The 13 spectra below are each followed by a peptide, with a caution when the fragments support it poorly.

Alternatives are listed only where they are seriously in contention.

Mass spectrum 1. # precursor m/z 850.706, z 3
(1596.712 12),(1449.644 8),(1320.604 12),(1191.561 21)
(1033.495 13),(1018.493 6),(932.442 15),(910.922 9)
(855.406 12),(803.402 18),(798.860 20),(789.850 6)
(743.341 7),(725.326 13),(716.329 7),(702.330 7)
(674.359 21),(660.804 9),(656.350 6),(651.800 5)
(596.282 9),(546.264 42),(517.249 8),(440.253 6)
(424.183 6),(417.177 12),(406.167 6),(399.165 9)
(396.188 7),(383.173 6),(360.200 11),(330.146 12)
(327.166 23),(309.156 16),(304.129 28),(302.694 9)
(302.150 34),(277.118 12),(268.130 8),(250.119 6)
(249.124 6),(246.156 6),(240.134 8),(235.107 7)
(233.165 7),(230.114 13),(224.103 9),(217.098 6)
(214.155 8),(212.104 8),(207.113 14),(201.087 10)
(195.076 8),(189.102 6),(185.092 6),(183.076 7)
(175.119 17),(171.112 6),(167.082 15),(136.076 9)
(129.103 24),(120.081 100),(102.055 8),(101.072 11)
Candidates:
#1 [Acetyl]-ASFS[Phospho]PTQIFEEGTTEEKGENAR (prob. 85%)
#2 [Acetyl]-AS[Phospho]FSPTQIFEEGTTEEKGENAR (prob. 10%)
The doubt is over which residue is modified.
Protein: T-complex protein 1 subunit beta (NCU02207, Q7S465)
Annotated peaks under the best match: Imm-F 120.08, y5 546.26, int(PTQ) 327.17, y6 674.36, y11 1191.56, y14++ 798.86, y7 803.40, y1 175.12, int(PTQ-H2O) 309.16, y8 932.44, int(SF-CO) 207.11, y9 1033.50, int(TQ) 230.11, y13++ 725.33, y14 1596.71, b3-H2O 330.15, int(FE) 277.12, b4-H3PO4 417.18, y15++ 855.41, y12 1320.60, Imm-Q 101.07, y3 360.20, b2 201.09, y11++ 596.28, y16-NH3++ 910.92, y12++ 660.80, y9++ 517.25, y13 1449.64, int(TQ-H2O) 212.10, Imm-E 102.06, b2-H2O 183.08, b7-H3PO4 743.34, int(SF) 235.11, y2 246.16, int(SF-H2O) 217.10, y14-H2O++ 789.85, int(FE-CO) 249.12, y6-H2O 656.35, int(PTQI) 440.25, y12-H2O++ 651.80

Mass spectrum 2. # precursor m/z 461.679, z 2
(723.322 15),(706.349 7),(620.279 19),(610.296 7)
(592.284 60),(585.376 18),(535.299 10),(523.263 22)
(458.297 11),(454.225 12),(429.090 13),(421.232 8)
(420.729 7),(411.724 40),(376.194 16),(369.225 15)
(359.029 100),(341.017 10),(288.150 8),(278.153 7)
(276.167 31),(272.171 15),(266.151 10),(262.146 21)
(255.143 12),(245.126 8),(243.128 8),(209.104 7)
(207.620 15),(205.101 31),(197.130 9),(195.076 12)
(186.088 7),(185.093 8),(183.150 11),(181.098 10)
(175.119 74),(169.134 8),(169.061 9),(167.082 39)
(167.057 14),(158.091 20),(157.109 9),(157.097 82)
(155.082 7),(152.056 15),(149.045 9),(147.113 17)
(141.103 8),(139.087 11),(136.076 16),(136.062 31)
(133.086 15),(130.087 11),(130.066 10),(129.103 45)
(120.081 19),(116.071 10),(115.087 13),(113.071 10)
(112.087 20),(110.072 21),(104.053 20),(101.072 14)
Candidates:
#1 TMS[Phospho]FNSR (prob. 90%)
#2 T[Phospho]MSFNSR (prob. 10%)
The doubt is over which residue is modified.
Protein: Sec7 domain-containing protein (NCU02347, Q7S408)
Annotated peaks under the best match: y1 175.12, y5-H3PO4 592.28, a2 205.10, y4 523.26, y2 262.15, Imm-R-NH3 112.09, Imm-M 104.05, y1-NH3 158.09, Imm-F 120.08, y3 376.19, y6-H3PO4 723.32, y1-H2O 157.11, y2-NH3 245.13

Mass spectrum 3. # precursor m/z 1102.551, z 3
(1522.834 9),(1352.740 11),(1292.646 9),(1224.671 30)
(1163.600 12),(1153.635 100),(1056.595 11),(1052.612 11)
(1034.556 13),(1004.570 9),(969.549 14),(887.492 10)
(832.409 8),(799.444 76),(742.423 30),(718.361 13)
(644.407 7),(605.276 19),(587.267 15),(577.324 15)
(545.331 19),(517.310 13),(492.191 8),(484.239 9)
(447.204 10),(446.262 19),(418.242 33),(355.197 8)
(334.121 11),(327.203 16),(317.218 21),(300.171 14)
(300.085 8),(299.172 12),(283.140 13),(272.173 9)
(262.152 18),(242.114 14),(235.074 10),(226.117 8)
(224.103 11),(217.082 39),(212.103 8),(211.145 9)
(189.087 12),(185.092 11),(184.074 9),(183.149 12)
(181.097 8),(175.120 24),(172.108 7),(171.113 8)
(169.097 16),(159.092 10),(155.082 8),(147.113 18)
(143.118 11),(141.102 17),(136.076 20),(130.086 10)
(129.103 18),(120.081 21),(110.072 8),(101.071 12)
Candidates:
#1 IWM[Oxidation]SAINPASFAS[Phospho]PTLGLQAPSGIGPGAVGVSR (prob. 75%)
#2 IWM[Oxidation]SAINPAS[Phospho]FASPTLGLQAPSGIGPGAVGVSR (prob. 15%)
#3 IWM[Oxidation]SAINPASFASPT[Phospho]LGLQAPSGIGPGAVGVSR (prob. 10%)
The doubt is over which residue is modified.
Protein: PSP1 domain-containing protein (NCU01777, Q1K5Q2)
Annotated peaks under the best match: y13 1153.64, y9 799.44, y4 418.24, y8 742.42, y14 1224.67, y1 175.12, Imm-F 120.08, b5 605.28, y2 262.15, int(PA-CO) 141.10, int(PA) 169.10, int(AVGV) 327.20, y13++ 577.32, b5-H2O 587.27, int(PSG) 242.11, y11 969.55, b2 300.17, b6 718.36, y5 517.31, int(NPA) 283.14, Imm-Q 101.07, int(AIN) 299.17, int(WM[Oxidation]) 334.12, int(PS) 185.09, int(PSG-H2O) 224.10, int(LG-CO) 143.12, y15 1352.74, Imm-W 159.09, int(M[Oxidation]S) 235.07, b3 447.20, y17 1522.83, a2 272.17, int(PSGI) 355.20, int(LG) 171.11, int(NP) 212.10, int(PGA) 226.12, b7 832.41, int(GP) 155.08, int(WM[Oxidation]SA) 492.19, y3-H2O++ 172.11

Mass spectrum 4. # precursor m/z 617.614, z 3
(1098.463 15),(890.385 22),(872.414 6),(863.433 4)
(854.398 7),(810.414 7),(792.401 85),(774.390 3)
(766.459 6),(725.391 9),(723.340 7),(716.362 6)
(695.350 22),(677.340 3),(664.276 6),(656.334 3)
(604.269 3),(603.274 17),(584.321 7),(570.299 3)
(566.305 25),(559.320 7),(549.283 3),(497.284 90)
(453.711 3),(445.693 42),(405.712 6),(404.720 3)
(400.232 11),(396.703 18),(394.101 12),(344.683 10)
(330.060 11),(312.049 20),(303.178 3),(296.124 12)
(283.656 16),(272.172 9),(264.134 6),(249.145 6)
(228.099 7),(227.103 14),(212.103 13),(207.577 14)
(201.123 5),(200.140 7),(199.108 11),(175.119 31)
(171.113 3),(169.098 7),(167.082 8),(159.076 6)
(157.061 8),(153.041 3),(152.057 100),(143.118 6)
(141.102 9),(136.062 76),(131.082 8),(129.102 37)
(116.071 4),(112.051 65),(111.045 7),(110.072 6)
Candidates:
#1 AKDGSSGLSSAPES[Phospho]PPQR (prob. 99%)
Protein: Uncharacterized protein (NCU00388, Q7RYS2)
Annotated peaks: y4 497.28, y7-H3PO4 792.40, y7++ 445.69, y1 175.12, y5-H3PO4 566.31, y6-H3PO4 695.35, y7 890.39, y7-H3PO4++ 396.70, b7 603.27, y5-H3PO4++ 283.66, int(PE) 227.10, int(PES[Phospho]) 394.10, y3 400.23, int(PE-CO) 199.11, int(AP-CO) 141.10, int(SA-CO) 131.08, int(AP) 169.10, b2 200.14, int(SA) 159.08, y4++ 249.15, b8 716.36, b10-H2O 872.41, y5 664.28, int(GL-CO) 143.12, int(LS) 201.12, y8-H3PO4 863.43, int(GL) 171.11, y2 303.18

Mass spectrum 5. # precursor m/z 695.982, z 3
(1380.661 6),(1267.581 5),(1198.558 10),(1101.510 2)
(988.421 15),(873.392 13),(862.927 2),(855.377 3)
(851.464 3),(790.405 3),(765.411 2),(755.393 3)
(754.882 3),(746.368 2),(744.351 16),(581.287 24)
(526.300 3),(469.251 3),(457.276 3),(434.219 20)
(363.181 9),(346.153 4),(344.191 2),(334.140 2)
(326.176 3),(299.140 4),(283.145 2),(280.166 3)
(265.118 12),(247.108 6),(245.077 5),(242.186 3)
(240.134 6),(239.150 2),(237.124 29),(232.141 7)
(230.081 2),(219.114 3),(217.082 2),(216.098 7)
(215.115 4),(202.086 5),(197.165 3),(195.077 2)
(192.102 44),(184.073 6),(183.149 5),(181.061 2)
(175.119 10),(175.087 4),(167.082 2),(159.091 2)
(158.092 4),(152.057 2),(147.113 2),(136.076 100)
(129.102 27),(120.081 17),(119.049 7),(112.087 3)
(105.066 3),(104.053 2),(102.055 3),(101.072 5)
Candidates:
#1 YTSQKLS[Phospho]PLDEYFAMGR (prob. 99%)
Protein: 5-methyltetrahydropteroyltriglutamate--homocysteine S-methyltransferase (met-8, Q1K5P6)
Annotated peaks: Imm-Y 136.08, a2 237.12, y5 581.29, y4 434.22, Imm-F 120.08, y6 744.35, y8 988.42, y7 873.39, b2 265.12, y1 175.12, y10 1198.56, y3 363.18, y2 232.14, int(SQ) 216.10, b2-H2O 247.11, y12-H3PO4 1380.66, Imm-Q 101.07, int(DE) 245.08, y11-H3PO4 1267.58, y2-NH3 215.12, y1-NH3 158.09, y3-NH3 346.15, int(FA) 219.11, y7-H2O 855.38, Imm-E 102.06, int(KL) 242.19, b7-H3PO4 790.41, int(SQKL) 457.28, y13-H3PO4++ 754.88, Imm-R-NH3 112.09, b3-H2O 334.14, int(SQK) 344.19, y9 1101.51, int(DE-CO) 217.08, Imm-M 104.05

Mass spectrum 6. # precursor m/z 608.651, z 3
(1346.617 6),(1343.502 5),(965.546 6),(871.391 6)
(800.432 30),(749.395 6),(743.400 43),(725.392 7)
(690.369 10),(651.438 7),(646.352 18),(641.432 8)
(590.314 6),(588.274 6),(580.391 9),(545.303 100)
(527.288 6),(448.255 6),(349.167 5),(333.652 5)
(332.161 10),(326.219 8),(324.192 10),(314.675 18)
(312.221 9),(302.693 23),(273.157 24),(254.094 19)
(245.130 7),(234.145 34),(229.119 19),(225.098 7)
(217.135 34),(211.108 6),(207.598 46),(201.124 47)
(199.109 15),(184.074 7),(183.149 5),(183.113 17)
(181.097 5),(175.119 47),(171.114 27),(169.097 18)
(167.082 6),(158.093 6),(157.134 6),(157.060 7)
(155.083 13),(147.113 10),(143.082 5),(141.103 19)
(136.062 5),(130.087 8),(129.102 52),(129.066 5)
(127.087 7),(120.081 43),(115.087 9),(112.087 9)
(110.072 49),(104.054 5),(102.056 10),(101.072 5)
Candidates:
#1 KRLS[Phospho]LASSTGPTPTTAR (prob. 95%)
Protein: ELK domain-containing protein (NCU04826, Q7S6K9)
Annotated peaks: y5 545.30, y1 175.12, y7 743.40, y8 800.43, y5++ 273.16, y6 646.35, y6-H2O++ 314.68, Imm-R-NH3 112.09, b5-H3PO4 580.39, b6-H3PO4++ 326.22, y7-H2O 725.39, b6-H3PO4 651.44, y1-NH3 158.09, b6 749.40, y4 448.26, y5-H2O 527.29

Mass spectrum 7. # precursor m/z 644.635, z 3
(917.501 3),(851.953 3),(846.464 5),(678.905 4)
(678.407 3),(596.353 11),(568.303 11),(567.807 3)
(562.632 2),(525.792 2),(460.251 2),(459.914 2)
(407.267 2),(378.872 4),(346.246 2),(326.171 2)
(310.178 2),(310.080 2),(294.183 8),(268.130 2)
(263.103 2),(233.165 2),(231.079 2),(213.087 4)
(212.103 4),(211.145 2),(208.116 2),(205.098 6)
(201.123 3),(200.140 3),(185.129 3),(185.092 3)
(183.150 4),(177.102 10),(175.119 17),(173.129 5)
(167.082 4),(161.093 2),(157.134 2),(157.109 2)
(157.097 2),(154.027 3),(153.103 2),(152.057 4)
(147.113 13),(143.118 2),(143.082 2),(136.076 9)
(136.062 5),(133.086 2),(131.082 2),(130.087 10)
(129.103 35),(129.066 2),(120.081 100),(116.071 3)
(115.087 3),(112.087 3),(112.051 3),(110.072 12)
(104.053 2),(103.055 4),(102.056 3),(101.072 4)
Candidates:
#1 FGFDDNADFRQPDIFK (prob. 90%)
Protein: Succinate--CoA ligase [ADP-forming] subunit beta, mitochondrial (tca-9, Q9P567)
Annotated peaks: Imm-F 120.08, y1-H2O 129.10, y1 147.11, a2 177.10, y1-NH3 130.09, y2 294.18, b2 205.10, Imm-Q 101.07, Imm-R-NH3 112.09, y5++ 310.18, y3 407.27, y8++ 525.79, int(PDI) 326.17

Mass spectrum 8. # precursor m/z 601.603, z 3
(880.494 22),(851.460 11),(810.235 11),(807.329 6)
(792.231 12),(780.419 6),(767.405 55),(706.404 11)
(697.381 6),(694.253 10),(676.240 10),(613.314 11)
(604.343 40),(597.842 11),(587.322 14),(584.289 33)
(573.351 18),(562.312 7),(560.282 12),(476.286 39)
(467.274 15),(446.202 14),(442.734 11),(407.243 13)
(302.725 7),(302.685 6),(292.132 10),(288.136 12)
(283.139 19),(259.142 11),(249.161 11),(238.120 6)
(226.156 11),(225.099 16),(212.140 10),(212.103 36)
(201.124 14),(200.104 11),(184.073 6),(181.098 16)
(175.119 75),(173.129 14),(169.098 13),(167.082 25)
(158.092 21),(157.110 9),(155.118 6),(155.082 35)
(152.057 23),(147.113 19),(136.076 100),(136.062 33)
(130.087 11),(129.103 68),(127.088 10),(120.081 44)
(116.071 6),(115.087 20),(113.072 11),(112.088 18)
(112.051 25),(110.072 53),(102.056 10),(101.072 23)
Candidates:
#1 HSTS[Phospho]DDSLLYQSLTR (prob. 45%)
#2 HST[Phospho]SDDSLLYQSLTR (prob. 25%)
#3 HSTSDDS[Phospho]LLYQSLTR (prob. 25%)
The doubt is over which residue is modified.
Protein: Uncharacterized protein (NCU00161, U9WGS2)
Annotated peaks under the best match: Imm-Y 136.08, y1 175.12, y6 767.41, Imm-H 110.07, y5 604.34, y4 476.29, Imm-Q 101.07, y7 880.49, y1-NH3 158.09, Imm-R-NH3 112.09, b2 225.10, y5-NH3 587.32, b7-H2O 792.23, b7 810.24, y2-NH3 259.14, y1-H2O 157.11

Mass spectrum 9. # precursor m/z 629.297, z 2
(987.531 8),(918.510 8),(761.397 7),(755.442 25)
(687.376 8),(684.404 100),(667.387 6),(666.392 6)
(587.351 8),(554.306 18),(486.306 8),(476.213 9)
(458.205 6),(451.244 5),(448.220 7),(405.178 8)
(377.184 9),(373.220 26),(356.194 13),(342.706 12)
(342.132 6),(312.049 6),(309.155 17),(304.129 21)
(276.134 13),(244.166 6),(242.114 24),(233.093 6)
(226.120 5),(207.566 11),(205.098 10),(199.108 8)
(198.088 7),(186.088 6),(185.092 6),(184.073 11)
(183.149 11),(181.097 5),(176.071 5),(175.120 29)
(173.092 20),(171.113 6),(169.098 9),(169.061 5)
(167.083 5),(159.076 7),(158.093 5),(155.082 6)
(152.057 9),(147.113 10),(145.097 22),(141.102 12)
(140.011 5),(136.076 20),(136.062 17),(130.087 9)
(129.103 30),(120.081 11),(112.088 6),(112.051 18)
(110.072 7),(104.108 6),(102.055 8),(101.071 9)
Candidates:
#1 TAS[Phospho]YAPTLPTR (prob. 98%)
Protein: VOC domain-containing protein (NCU02429, Q7S3Y0)
Annotated peaks: y6 684.40, y1 175.12, y3 373.22, y7 755.44, b3-H3PO4 242.11, a2 145.10, Imm-Y 136.08, b2 173.09, y3-NH3 356.19, int(AP-CO) 141.10, y6++ 342.71, int(AP) 169.10, b5-H3PO4 476.21, y5 587.35, y9-H3PO4 987.53, int(PT) 199.11, y4 486.31, y8 918.51, b4-H3PO4 405.18, y6-H2O 666.39, b2-H2O 155.08, int(PT-CO) 171.11, Imm-R-NH3 112.09, int(PT-H2O) 181.10, y8-NH3++ 451.24, y1-NH3 158.09

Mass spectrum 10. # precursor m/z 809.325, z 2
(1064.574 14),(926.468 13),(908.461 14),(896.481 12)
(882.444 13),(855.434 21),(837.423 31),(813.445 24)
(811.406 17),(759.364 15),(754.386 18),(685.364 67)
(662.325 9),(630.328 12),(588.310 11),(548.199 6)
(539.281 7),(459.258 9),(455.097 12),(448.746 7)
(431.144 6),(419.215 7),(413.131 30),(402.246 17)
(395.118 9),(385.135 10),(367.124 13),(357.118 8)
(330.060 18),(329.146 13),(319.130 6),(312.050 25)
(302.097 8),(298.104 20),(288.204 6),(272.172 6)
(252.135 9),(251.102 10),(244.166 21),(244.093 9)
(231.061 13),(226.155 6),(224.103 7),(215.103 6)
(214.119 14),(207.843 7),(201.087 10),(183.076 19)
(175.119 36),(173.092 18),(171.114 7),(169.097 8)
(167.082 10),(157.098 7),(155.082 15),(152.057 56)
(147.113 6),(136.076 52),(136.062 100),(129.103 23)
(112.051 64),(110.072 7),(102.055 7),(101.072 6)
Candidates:
#1 EADDYATS[Phospho]PGENIR (prob. 95%)
Protein: USP domain-containing protein (NCU00320, U9W8J1)
Annotated peaks: y6 685.36, Imm-Y 136.08, y1 175.12, b4-H2O 413.13, y8-H3PO4 855.43, b3-H2O 298.10, b2-H2O 183.08, y7-H3PO4 754.39, a2 173.09, y3 402.25, y9-H3PO4 926.47, y5 588.31, b2 201.09, int(ADD) 302.10, a1 102.06, y2 288.20, b4 431.14

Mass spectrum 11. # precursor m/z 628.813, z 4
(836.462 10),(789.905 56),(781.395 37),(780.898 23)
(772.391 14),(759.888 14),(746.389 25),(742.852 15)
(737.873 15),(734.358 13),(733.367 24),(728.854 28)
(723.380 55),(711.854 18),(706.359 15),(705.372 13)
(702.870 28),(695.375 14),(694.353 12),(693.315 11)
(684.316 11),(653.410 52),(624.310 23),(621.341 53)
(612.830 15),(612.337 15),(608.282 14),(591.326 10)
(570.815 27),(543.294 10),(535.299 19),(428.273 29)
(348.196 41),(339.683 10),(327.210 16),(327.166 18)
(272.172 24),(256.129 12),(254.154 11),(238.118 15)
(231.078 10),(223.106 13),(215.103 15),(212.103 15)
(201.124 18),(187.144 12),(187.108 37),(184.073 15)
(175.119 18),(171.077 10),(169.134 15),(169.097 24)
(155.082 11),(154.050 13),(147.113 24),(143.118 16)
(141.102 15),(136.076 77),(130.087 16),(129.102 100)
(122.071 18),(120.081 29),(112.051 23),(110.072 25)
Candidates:
#1 KTNGPGS[Phospho]VISSYTATTARPDRPR (prob. 75%)
#2 KT[Phospho]NGPGSVISSYTATTARPDRPR (prob. 20%)
The doubt is over which residue is modified.
Protein: Peroxisomal ATPase PEX6 (pex-6, Q7SGP2)
Annotated peaks under the best match: Imm-Y 136.08, y14++ 789.91, b8-H3PO4 723.38, y11++ 621.34, y14-NH3++ 781.40, y3 428.27, y12++ 702.87, y10++ 570.82, y13++ 746.39, y2 272.17, precursor-H2O++++ 624.31, y14-H2O++ 780.90, y9++ 535.30, y1 175.12, b3-NH3 327.17, int(IS) 201.12, y13-NH3++ 737.87, int(GPG) 212.10, y11-NH3++ 612.83, y11-H2O++ 612.34, y12-NH3++ 694.35, int(GP) 155.08, b9-H3PO4 836.46, y4 543.29

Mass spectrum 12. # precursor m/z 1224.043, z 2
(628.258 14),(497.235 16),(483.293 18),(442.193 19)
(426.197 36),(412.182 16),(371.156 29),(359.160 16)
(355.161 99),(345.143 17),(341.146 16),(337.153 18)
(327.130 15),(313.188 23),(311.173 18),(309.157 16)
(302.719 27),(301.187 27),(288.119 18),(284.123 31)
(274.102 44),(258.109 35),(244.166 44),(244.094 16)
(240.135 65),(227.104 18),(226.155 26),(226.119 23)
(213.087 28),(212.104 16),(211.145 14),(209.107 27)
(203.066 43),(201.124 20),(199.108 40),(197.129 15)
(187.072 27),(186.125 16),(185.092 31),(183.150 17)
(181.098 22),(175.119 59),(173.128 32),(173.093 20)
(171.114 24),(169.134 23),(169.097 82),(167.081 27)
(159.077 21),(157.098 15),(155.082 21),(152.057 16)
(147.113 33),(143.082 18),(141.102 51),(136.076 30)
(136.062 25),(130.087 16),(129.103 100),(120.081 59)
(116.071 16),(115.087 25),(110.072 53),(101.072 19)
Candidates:
#1 SDAPAADAATADATGDAAPT[Phospho]PDAPVK (prob. 55%)
#2 none of these (prob. 45%)
Annotated peaks: y1-H2O 129.10, b3 274.10, b2 203.07, y1 147.11, b4 371.16, b5 442.19, y1-NH3 130.09, b7 628.26

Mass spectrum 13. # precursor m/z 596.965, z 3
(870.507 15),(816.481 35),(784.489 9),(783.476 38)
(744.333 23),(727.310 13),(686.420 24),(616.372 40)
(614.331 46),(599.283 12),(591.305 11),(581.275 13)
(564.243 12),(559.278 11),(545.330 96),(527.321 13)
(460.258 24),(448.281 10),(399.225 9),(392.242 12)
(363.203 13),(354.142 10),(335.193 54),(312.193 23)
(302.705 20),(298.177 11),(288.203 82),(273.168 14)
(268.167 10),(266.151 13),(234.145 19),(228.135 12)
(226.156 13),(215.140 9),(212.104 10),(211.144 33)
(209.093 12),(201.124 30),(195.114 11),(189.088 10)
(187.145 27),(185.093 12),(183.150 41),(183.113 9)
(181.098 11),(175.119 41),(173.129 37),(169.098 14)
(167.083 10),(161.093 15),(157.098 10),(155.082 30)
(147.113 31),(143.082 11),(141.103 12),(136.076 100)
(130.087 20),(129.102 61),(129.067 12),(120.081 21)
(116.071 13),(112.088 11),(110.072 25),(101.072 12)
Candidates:
#1 SS[Phospho]TNLNYLSLAPLTSK (prob. 40%)
#2 S[Phospho]STNLNYLSLAPLTSK (prob. 30%)
#3 SST[Phospho]NLNYLSLAPLTSK (prob. 25%)
The doubt is over which residue is modified.
Protein: Uncharacterized protein (NCU01487, Q7RXU5)
Annotated peaks under the best match: Imm-Y 136.08, y5 545.33, y1-H2O 129.10, y3 335.19, y6 616.37, y8 816.48, y1 147.11, int(PLT) 312.19, y1-NH3 130.09, y2 234.15, y5++ 273.17, y5-H2O 527.32, b6-H3PO4 599.28, y4 448.28, int(PLTS) 399.23

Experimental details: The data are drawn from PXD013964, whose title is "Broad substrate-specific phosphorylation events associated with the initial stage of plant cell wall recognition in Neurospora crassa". The sample was obtained from Neurospora crassa. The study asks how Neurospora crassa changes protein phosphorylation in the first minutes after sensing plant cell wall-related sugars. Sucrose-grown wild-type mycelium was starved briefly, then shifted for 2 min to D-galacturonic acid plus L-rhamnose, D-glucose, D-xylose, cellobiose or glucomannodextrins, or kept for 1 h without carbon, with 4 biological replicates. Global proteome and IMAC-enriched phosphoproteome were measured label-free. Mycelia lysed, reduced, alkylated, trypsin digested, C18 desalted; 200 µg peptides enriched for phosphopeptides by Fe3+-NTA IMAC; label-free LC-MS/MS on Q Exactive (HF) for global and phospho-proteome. The proteins were cleaved with trypsin.